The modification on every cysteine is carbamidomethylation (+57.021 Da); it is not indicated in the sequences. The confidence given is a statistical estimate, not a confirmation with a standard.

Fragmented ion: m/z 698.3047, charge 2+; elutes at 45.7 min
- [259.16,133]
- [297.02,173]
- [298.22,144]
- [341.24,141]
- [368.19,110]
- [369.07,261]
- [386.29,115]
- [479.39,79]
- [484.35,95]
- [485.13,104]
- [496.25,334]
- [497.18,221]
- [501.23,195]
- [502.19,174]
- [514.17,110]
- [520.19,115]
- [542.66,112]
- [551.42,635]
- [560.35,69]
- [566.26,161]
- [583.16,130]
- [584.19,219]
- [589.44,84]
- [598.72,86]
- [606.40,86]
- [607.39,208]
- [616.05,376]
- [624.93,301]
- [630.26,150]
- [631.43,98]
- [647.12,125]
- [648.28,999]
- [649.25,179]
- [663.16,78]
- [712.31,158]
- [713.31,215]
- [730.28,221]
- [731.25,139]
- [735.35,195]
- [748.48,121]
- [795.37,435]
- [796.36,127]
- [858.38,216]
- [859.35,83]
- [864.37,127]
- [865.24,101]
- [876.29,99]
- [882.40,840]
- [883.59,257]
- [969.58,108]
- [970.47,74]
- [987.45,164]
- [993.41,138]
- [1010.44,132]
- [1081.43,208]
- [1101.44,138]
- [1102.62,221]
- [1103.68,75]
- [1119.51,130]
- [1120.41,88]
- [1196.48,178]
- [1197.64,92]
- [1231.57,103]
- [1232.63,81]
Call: QADAQSFKQDEE
Assignment confidence: 0.99
Molecular formula: C57H86N16O25 | Theoretical neutral mass: 1394.5950 Da | Precursor mass error: -0.1 ppm | Intensity explained: 65% | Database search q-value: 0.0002 | Protein match: Probable glutamate--tRNA ligase, cytoplasmic (gus1, O13775) | Neutral mass: 1394.595 Da
Peak identities: 297.02 b3-H2O; 368.19 b4-H2O; 369.07 b4-NH3; 386.29 b4; 496.25 b5-H2O; 514.17 b5; 520.19 y4; 551.42 b10-H2O 2+; 560.35 b10 2+; 583.16 b6-H2O; 584.19 b6-NH3; 598.72 y10 2+; 624.93 b11 2+; 630.26 y5-H2O; 648.28 y5; 649.25 y5 isotope; 730.28 b7-H2O; 795.37 y6; 796.36 y6 isotope; 858.38 b8-H2O; 864.37 y7-H2O; 876.29 b8; 882.40 y7; 883.59 y7 isotope; 987.45 b9-NH3; 993.41 y8-NH3; 1010.44 y8; 1081.43 y9; 1101.44 b10-H2O; 1119.51 b10; 1120.41 b10 isotope; 1196.48 y10; 1197.64 y10 isotope; 1231.57 b11-NH3; 1232.63 b11-NH3 isotope

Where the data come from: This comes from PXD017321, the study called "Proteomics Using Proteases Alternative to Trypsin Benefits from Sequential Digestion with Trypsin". The sample was taken from Schizosaccharomyces pombe OY26. The sample: strain: oy26; material: whole cell lysate; extract: in-gel digest with GluC. Protease used: Glu-C. Recorded with CID fragmentation (instrument: LTQ Orbitrap Elite). Fragment masses are of low resolution, good to about 0.5 m/z.